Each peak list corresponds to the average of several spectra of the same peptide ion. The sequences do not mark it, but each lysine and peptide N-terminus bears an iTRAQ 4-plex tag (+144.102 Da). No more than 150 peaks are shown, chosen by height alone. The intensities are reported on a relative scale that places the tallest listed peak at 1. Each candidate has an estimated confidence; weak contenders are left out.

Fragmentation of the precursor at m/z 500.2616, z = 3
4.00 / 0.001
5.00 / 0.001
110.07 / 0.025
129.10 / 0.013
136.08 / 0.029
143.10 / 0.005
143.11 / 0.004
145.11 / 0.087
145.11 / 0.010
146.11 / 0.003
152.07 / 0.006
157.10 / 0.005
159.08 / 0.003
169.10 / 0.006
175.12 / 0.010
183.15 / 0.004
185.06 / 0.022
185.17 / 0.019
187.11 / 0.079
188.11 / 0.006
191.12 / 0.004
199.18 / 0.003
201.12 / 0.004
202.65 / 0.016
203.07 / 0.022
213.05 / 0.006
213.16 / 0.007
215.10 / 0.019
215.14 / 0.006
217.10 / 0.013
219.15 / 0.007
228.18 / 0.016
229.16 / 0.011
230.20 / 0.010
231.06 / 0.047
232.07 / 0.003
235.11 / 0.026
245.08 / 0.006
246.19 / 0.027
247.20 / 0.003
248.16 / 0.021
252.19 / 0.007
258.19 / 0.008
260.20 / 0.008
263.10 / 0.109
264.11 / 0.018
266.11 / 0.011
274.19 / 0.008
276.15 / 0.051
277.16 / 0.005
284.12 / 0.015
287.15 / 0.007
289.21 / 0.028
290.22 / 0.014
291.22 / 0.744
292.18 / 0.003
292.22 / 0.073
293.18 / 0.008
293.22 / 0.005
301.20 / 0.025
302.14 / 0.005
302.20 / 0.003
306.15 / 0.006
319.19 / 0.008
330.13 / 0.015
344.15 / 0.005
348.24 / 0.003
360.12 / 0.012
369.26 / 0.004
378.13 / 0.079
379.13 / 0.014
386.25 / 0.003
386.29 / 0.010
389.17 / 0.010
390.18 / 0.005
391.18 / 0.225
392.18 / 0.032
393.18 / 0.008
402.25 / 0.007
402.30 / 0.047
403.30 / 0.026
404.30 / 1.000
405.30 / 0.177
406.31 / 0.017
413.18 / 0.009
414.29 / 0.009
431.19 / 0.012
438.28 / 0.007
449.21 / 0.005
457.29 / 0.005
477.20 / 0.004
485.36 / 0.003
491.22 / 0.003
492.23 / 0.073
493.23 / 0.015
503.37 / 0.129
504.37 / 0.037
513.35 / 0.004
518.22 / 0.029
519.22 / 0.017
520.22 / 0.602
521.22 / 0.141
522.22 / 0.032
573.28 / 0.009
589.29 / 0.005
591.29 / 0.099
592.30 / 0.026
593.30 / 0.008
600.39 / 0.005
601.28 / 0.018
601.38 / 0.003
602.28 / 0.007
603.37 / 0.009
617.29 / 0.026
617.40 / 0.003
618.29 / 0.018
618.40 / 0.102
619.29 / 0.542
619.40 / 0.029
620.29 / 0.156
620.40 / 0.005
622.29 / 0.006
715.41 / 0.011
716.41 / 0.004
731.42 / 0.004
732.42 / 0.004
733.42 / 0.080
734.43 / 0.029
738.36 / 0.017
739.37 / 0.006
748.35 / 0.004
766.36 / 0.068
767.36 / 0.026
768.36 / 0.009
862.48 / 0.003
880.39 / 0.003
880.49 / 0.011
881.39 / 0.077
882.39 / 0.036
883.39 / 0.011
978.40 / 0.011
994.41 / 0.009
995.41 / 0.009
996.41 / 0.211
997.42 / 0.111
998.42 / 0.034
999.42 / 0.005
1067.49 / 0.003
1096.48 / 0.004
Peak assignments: 291.22 y1 +K, 404.30 y2 +L, 202.65 y2^2+, 503.37 y3 +V, 252.19 y3^2+, 618.40 y4 +D, 733.42 y5 +D, 880.49 y6 +F, 276.15 b1 +M, 391.18 b2 +D, 520.22 b3 +E, 619.29 b4 +V, 766.36 b5 +F, 881.39 b6 +D, 996.41 b7 +D, 274.19 y1-17, 386.29 y2-18, 485.36 y3-18, 600.39 y4-18, 715.41 y5-18, 862.48 y6-18, 601.28 b4-18, 748.35 b5-18, 978.40 b7-18, 248.16 a1, 492.23 a3, 591.29 a4, 738.36 a5, 185.17 VL-28 internal, 187.11 DV-28 internal, 203.07 DD-28 internal, 213.16 VL internal, 215.10 DV internal, 231.06 DD internal, 235.11 FD-28 internal, 245.08 DE internal, 263.10 FD internal, 330.13 DDV internal, 344.15 DEV internal, 378.13 FDD internal, 477.20 VFDD internal, 491.22 DEVF internal, 145.11 tag ion, 146.11 tag ion 13C, 188.11 DV-28 internal 13C, 232.07 DD internal 13C, 264.11 FD internal 13C, 277.16 b1 13C, 292.22 y1 13C, 293.22 y1 13C2, 379.13 FDD internal 13C, 392.18 b2 13C, 405.30 y2 13C, 406.31 y2 13C2, 493.23 a3 13C, 504.37 y3 13C, 521.22 b3 13C, 522.22 b3 13C2, 592.30 a4 13C, 593.30 a4 13C2, 601.38 y4-18 13C, 602.28 b4-18 13C, 619.40 y4 13C, 620.29 b4 13C, 620.40 y4 13C2, 716.41 y5-18 13C, 734.43 y5 13C, 739.37 a5 13C, 767.36 b5 13C, 768.36 b5 13C2, 882.39 b6 13C, 883.39 b6 13C2, 997.42 b7 13C, 998.42 b7 13C2, 999.42 b7 13C3
Top candidate: MDEVFDDVLK
Confidence: high
Elemental formula: C61[13C]6H107N13[15N]2O21S; Calculated mass: 1497.7629 Da; Share of listed intensity explained: 89%; Bond coverage: 9 of 9

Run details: Sample origin: Plasmodium falciparum. MS2 fragmentation method: HCD.